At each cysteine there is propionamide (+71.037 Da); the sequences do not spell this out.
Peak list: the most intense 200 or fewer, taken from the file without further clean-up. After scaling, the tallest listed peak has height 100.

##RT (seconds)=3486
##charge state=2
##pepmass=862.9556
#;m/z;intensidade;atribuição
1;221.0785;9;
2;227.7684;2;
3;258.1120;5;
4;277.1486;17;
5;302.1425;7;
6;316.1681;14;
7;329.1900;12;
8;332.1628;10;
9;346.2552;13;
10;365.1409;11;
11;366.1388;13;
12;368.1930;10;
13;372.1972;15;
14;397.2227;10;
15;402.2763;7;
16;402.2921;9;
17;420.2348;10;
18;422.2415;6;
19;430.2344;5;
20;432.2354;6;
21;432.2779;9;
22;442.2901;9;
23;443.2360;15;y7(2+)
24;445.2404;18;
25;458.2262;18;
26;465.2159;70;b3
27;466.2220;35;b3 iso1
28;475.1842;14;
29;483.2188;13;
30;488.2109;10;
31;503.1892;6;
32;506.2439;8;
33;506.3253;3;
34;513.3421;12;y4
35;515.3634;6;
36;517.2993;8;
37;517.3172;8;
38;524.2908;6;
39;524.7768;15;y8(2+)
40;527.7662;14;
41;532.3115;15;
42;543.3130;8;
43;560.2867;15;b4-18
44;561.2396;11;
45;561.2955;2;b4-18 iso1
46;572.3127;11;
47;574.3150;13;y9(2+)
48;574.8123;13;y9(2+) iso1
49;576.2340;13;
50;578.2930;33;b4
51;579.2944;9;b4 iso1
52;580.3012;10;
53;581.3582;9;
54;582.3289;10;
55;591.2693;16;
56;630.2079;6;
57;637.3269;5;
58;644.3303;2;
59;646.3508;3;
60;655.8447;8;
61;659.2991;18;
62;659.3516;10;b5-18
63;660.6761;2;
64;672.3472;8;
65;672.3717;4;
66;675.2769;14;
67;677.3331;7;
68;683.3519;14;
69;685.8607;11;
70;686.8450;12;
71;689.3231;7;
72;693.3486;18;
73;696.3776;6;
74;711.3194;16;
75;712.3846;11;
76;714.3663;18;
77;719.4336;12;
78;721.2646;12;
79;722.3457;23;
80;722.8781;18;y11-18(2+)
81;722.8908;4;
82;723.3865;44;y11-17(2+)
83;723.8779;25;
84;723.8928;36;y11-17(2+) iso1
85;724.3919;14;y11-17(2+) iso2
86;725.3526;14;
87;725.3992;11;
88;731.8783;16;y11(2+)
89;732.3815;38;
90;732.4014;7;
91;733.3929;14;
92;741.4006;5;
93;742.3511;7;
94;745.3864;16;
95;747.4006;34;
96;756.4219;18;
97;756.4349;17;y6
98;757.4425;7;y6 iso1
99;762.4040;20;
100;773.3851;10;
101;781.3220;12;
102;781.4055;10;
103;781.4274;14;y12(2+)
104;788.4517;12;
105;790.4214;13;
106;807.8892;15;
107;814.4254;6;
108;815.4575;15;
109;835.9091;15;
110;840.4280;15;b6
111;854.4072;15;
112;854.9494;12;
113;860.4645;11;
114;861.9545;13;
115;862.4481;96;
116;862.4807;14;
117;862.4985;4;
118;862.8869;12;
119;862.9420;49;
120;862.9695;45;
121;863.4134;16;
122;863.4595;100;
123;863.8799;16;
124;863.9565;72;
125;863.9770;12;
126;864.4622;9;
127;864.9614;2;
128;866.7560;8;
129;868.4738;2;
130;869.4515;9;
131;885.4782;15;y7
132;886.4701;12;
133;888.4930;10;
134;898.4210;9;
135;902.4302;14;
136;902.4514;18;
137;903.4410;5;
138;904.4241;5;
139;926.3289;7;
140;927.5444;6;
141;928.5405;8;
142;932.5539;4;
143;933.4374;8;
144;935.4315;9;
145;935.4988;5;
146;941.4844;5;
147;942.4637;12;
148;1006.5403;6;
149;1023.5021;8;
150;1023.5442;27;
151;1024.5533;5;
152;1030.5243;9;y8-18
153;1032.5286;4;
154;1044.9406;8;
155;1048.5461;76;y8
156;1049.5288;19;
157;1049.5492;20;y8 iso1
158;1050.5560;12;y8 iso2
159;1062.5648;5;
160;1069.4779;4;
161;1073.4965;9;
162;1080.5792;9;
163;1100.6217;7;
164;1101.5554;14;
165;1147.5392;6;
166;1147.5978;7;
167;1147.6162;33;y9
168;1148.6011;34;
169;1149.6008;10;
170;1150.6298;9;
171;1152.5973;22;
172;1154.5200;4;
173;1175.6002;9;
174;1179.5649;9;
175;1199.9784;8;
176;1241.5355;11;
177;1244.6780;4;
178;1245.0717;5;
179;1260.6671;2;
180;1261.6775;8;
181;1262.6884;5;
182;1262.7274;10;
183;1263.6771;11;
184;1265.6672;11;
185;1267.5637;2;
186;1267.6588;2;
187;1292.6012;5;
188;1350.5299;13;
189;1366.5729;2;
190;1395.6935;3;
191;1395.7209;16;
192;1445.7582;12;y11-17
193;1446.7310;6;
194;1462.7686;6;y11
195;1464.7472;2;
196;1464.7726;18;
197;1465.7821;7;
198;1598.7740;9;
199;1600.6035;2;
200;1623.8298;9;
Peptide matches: {"YVW(ox)LVYEQDRPLK": "75%", "another sequence or form": "25%"}

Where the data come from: Taxonomy: Homo sapiens. Sample details: material: cerebral cortex; clinical group: Alzheimer disease; extract: sarkosyl-insoluble fraction. Digestion protease: trypsin. Data acquired on timsTOF Pro.